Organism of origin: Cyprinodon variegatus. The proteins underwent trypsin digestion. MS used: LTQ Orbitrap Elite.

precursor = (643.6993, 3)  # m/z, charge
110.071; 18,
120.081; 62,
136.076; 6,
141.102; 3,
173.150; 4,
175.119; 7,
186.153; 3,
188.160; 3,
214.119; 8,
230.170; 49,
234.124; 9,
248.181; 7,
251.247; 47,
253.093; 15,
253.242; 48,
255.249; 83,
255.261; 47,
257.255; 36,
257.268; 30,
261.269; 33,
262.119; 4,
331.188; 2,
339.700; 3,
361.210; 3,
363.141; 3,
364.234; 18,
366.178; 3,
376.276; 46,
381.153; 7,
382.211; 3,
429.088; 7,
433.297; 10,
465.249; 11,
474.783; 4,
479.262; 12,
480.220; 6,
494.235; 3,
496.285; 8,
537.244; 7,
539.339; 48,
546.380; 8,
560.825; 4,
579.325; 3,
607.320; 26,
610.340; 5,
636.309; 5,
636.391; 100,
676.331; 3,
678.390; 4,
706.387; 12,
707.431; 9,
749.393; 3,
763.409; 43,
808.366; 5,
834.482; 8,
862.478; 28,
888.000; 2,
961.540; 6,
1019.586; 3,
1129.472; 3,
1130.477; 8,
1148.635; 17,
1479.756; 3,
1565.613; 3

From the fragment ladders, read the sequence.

Converting the precursor at m/z 643.6993 (3+) to neutral mass gives 1928.076 Da.

Take water plus a proton (19.018) as the start and read the y series from the C-terminus:
y1 376.276: +357.258 = K(+229.16)
y2 539.339: +163.063 = Y
y3 636.391: +97.052 = P
y4 707.431: +71.040 = A
Mass difference, last y ion to MH+: 1221.65 = residues left unassigned

Reading from the N-terminal end, the b series starts at a proton (1.007):
b? 364.234: +363.227 = residues left unassigned
b? 479.262: +115.028 = D
b? 607.320: +128.058 = Q
b? 706.387: +99.067 = V
b? 763.409: +57.022 = G
b? 862.478: +99.069 = V
b? 961.540: +99.062 = V

Across the two ladders, b 961.540 to the complement of y 707.431: 261.12 = a gap (could be F + N, in either order)

Partial sequence: [gap 363.227]DQVGVV[gap 261.12]APYK[+229.1629].

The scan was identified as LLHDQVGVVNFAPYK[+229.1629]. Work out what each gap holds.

LLH accounts for the 363.227 gap (calc. 363.227).
NF accounts for the 261.12 gap (calc. 261.111).
Total: 1928.072 Da calculated, 1928.076 Da from the precursor.

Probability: 99%
Identified fragments: y1 at 376.276, y2 at 539.339, y3 at 636.391, y4 at 707.431, b3 at 364.234, b4 at 479.262, b5 at 607.320, b6 at 706.387, b7 at 763.409, b7^2 at 382.211, b8 at 862.478, b9 at 961.540, a5 at 579.325, a6 at 678.390, a8 at 834.482, int(VN) at 214.119, int(NF-CO) at 234.124, int(HD) at 253.093, int(NF) at 262.119, int(LHD) at 366.178, int(HDQ) at 381.153, int(HDQV) at 480.220, int(LHDQ) at 494.235, imm H at 110.071, imm F at 120.081, imm Y at 136.076, whole tag at 230.170